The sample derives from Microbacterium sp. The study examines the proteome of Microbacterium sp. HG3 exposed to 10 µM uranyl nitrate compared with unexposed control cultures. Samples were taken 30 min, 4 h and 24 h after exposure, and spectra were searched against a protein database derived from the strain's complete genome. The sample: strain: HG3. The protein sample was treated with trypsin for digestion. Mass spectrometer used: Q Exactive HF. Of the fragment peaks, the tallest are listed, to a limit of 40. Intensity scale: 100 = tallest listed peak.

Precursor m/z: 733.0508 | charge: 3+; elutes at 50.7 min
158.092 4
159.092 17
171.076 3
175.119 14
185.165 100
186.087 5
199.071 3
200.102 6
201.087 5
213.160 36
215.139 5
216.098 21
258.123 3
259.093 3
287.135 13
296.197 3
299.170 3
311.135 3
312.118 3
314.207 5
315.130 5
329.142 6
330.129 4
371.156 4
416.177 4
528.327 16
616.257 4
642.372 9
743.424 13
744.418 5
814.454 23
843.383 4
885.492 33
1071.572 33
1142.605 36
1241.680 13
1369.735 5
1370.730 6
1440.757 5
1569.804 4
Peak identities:
175.119	y1 +R
528.327	y4 +PQK
642.372	y5 +N
743.424	y6 +T
814.454	y7 +A
885.492	y8 +A
1071.572	y9 +W
1142.605	y10 +A
1241.680	y11 +V
1369.735	y12 +Q
1440.757	y13 +A
1569.804	y14 +E
213.160	b2 +VI
314.207	b3 +T
158.092	y1-NH3
296.197	b3-H2O
185.165	a2
186.087	int. NA
200.102	int. AQ
201.087	int. AE
215.139	int. IT
216.098	int. TN
258.123	int. AW
259.093	int. EE
287.135	int. TNA
299.170	int. AQV
312.118	int. AEE-H2O
315.130	int. NAE
330.129	int. AEE
416.177	int. TNAE
159.092	imm W
1370.730	y12 13C
Best hit: VITNAEEAQVAWAATNPQKR
Confidence: 99%
Modified residues: none | Molecular formula: C95H153N29O31 | Mass error: +0.8 ppm | Share of listed intensity explained: 93%